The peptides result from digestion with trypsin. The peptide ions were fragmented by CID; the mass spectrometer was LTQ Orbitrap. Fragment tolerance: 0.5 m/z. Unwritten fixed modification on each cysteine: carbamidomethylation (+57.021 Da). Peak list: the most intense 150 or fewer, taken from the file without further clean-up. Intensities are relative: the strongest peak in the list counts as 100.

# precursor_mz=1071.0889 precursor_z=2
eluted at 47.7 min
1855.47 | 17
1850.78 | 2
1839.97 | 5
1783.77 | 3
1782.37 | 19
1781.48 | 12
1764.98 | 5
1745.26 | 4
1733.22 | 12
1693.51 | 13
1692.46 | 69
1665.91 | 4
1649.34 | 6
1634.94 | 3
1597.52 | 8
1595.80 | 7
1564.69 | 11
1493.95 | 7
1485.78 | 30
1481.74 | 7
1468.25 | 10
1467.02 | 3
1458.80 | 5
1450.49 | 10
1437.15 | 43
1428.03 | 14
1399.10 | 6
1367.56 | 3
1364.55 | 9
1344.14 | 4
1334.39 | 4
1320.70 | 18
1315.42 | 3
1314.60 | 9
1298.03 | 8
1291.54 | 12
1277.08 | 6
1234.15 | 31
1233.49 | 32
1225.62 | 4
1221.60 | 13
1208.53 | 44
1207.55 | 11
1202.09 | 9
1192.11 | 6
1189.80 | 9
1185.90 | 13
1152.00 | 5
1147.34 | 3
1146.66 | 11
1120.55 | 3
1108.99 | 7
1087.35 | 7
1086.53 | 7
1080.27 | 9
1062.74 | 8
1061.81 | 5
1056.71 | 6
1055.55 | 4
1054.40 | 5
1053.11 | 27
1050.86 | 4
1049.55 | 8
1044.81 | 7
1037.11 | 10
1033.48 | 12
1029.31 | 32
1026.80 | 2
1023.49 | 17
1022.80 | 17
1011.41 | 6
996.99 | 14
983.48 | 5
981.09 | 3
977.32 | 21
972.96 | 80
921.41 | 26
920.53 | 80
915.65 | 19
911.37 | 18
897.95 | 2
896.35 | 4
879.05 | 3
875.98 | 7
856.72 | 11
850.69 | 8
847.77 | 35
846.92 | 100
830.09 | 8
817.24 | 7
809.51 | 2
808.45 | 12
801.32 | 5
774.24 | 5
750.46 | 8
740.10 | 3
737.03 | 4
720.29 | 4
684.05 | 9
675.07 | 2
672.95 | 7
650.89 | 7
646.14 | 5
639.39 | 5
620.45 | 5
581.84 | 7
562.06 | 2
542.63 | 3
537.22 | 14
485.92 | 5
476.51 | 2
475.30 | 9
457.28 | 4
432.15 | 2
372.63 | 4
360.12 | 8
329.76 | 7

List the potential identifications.
STIFPQFIGQTIAVYDGRK, confident, 98%

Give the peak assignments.
m/z 360.12: y3
m/z 457.28: y4-H2O
m/z 475.30: y4
m/z 720.29: y6-NH3
m/z 808.45: y7
m/z 809.51: y7 isotope
m/z 846.92: y15++
m/z 920.53: y16++
m/z 977.32: y17++
m/z 1207.55: y11
m/z 1320.70: y12
m/z 1485.78: b14-H2O
m/z 1595.80: y14
m/z 1764.98: b16-NH3
m/z 1839.97: y16

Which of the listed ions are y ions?
y3, y4, y7, y11, y12, y14, y15, y16 and y17.

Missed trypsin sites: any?
The enzyme failed to cut after R18, giving a count of 1.

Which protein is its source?
Small ribosomal subunit protein uS19 (rpsS, A0A2T5IP91), residues 38 to 56.

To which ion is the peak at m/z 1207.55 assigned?
At m/z 1207.55: y11, corresponding to the last 11 residues (GQTIAVYDGRK), charge 1+.